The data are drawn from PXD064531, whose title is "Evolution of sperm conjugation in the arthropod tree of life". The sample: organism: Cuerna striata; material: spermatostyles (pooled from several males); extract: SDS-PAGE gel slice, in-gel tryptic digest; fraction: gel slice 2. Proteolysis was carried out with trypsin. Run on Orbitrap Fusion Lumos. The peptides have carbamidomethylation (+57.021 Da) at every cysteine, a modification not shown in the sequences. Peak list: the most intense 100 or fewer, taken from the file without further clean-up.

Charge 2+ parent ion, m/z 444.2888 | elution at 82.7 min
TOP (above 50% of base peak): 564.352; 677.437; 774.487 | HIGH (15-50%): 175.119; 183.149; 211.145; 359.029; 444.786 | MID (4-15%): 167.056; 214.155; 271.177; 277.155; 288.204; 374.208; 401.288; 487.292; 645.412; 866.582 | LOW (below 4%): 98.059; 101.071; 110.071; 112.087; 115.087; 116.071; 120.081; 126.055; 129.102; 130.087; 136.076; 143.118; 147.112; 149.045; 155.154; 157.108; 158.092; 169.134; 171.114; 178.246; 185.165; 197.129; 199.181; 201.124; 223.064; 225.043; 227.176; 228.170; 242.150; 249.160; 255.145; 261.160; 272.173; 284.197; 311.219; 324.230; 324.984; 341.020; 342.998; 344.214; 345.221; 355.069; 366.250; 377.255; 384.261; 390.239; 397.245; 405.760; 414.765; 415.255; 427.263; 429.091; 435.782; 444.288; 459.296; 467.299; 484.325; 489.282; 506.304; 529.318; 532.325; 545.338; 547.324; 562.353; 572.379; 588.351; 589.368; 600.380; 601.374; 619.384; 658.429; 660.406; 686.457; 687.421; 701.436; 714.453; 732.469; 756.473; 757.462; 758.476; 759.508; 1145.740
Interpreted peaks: 175.119 (y1); 288.204 (y2); 401.288 (y3); 564.352 (y4); 677.437 (y5); 774.487 (y6); 211.145 (b2); 324.230 (b3); 487.292 (b4); 600.380 (b5); 157.108 (y1-H2O); 158.092 (y1-NH3); 271.177 (y2-NH3); 384.261 (y3-NH3); 547.324 (y4-NH3); 660.406 (y5-NH3); 757.462 (y6-NH3); 183.149 (a2); 459.296 (a4); 572.379 (a5); 435.782 (prec-NH3++); 444.288 (prec++); 199.181 (int(LL-CO)); 227.176 (int(LL)); 249.160 (int(LY-CO)); 277.155 (int(LY)); 374.208 (int(PLY)); 390.239 (int(LYL)); 112.087 (imm(R-NH3)); 136.076 (imm(Y))
Putative peptide: IPLYLLR
Confidence: high
Modifications: none | Molecular formula: C44H74N10O9 | Monoisotopic mass: 886.5640 Da | Explained intensity: 76% | Bond coverage: 6 of 6 | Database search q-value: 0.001 | Neutral mass: 886.563 Da | Residues whose order the peaks leave open: none